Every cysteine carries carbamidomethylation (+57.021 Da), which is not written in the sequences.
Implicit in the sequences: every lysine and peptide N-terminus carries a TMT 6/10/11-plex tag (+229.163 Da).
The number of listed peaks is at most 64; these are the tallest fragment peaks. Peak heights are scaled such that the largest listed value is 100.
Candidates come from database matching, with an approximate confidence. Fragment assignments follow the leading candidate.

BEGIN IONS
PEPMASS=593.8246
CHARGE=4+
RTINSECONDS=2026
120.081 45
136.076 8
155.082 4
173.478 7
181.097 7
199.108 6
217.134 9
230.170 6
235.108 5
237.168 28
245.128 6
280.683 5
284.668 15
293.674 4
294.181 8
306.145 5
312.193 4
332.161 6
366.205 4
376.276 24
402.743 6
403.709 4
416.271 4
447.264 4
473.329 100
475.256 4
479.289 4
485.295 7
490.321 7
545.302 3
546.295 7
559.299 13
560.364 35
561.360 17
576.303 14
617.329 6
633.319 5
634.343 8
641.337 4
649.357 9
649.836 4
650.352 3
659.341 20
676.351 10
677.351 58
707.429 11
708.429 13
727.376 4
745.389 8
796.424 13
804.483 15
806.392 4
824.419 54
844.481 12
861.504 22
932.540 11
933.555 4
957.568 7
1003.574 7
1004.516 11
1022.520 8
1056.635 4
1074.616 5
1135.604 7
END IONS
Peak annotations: imm F (120.08) | imm Y (136.08) | internal GP (155.08) | internal PT-H2O (181.10) | internal PT (199.11) | internal FP-CO (217.13) | cleaved tag (230.17) | internal YA (235.11) | y2++ (237.17) | internal FP (245.13) | y3++ (280.68) | internal PTL-H2O (294.18) | internal YAA (306.15) | internal PTL (312.19) | internal PFS (332.16) | y1+ (376.28) | y5++ (402.74) | b2+ (416.27) | y2+ (473.33) | internal PTLY (475.26) | internal PTLYA (546.30) | y3+ (560.36) | b3+ (576.30) | internal PTLYAA (617.33) | a4+ (649.36) | b4-H2O+ (659.34) | b4+ (677.35) | y4+ (707.43) | a5+ (796.42) | y5+ (804.48) | b5+ (824.42) | y6-NH3+ (844.48) | y6+ (861.50) | y7+ (932.54) | y8+ (1003.57) | b7-H2O+ (1004.52) | b7+ (1022.52) | y9+ (1074.62) | b8+ (1135.60)
Proposed peptide: VSCTFPTLYAAAGPFSPK, probability 99%
PTMs: only the fixed ones
Error: +1.7 ppm
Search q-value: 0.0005
Measured neutral mass: 2371.269 Da

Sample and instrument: Sample from Chlamydomonas reinhardtii. Recorded for this sample: material: extracellular vesicles from culture medium. Proteolysis: trypsin. Fragmentation was carried out by HCD, with Orbitrap Fusion as the instrument.